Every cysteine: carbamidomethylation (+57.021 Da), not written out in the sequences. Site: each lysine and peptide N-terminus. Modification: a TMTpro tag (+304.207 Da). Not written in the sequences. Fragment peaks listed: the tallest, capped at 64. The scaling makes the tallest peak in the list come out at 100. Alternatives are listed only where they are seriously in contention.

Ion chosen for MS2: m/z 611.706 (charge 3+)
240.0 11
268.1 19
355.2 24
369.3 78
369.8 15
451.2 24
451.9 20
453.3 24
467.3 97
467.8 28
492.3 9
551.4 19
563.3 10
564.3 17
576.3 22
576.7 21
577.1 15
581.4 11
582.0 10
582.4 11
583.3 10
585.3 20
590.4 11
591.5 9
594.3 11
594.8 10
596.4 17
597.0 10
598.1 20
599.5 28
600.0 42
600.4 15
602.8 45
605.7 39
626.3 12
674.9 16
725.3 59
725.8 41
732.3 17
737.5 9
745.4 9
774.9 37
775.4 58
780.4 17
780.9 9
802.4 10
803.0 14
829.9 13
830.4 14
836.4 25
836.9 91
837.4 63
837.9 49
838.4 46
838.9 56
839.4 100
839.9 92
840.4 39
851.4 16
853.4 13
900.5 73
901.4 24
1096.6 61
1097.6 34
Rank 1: KPVPAMGQAAVR, probability 0.99
Formula: C69[13C]14H143N19[15N]4O20S
Intensity explained: 26%
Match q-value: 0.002
Residues the ladder does not order: P2-V3, P4-A5, M6-A9
Matched peaks: 732.3: y7; 900.5: y9; 1096.6: y11; 737.5: b1; 369.3: b1(2+); 467.3: b3(2+); 551.4: b5(2+); 745.4: b9(2+); 780.4: b10(2+); 830.4: b11(2+); 605.7: prec-H2O(3+); 901.4: y9 isotope; 1097.6: y11 isotope

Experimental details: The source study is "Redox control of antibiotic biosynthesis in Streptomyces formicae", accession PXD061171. The sample derives from Streptomyces formicae. Digestion enzyme: trypsin. How were the spectra acquired? On Orbitrap Eclipse, using CID. The fragment scans are low resolution (about ±0.5 m/z).